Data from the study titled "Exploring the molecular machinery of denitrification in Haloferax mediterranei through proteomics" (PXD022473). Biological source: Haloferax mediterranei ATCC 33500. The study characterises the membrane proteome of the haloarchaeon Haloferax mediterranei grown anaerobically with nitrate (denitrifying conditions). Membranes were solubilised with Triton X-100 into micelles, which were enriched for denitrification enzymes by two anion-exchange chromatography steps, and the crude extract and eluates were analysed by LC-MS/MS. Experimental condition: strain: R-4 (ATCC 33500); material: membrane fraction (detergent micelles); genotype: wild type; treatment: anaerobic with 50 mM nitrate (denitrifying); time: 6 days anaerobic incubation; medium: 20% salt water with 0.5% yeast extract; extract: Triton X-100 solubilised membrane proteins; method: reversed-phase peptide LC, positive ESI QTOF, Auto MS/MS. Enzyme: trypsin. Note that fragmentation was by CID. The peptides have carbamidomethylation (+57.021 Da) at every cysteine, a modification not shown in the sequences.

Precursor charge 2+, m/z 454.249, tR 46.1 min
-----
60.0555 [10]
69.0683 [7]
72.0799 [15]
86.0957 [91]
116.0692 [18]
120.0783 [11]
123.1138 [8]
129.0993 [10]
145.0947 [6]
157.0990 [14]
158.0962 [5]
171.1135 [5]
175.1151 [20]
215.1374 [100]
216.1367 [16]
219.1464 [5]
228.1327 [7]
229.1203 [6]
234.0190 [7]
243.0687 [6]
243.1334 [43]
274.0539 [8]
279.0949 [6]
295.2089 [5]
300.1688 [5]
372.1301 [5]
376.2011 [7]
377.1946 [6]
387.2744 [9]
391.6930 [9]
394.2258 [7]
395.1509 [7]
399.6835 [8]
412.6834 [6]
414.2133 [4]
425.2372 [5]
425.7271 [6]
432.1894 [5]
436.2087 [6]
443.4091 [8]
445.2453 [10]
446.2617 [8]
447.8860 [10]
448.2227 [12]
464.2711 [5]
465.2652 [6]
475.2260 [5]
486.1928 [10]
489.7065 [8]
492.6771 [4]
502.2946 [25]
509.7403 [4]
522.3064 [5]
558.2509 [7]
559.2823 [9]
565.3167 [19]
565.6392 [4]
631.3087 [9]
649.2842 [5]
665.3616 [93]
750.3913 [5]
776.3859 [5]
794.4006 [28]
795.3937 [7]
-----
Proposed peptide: IEYDLVR [highly likely]
Taxon: Haloferax mediterranei
Labelled peaks:
387.27 → y3 +LVR
502.29 → y4 +D
665.36 → y5 +Y
794.40 → y6 +E
243.13 → b2 +IE
776.39 → y6-H2O
215.14 → a2
445.25 → precursor-H2O 2+
279.09 → internal-YD
72.08 → imm(V)
86.10 → imm(L/I)